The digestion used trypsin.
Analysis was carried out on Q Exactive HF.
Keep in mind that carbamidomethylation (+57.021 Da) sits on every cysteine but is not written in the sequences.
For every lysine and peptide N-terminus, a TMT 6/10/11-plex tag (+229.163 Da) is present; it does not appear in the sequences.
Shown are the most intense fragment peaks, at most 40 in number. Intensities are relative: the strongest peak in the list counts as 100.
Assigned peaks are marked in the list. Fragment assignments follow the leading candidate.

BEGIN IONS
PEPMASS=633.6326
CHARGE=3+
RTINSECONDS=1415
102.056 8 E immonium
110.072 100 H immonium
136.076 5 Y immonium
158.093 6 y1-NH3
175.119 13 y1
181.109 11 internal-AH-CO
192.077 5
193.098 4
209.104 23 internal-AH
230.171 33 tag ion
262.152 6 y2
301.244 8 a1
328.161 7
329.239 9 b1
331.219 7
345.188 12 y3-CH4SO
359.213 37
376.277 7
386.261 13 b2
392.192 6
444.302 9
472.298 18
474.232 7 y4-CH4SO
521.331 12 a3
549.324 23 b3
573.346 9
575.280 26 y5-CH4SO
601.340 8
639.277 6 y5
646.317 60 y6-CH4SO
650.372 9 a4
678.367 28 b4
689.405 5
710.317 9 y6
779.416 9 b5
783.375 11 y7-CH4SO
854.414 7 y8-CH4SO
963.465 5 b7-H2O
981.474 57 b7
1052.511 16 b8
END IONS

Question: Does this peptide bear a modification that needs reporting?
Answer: Yes. The peptide carries the following: oxidation on M13.

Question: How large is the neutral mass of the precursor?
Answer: 1897.876 Da. Working: subtract the proton mass 1.00728 from the m/z, then multiply by 3.

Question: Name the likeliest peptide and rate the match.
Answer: VGYETSDAHATEM[Oxidation]SR
Conf.: 99%
Other possibilities: none in contention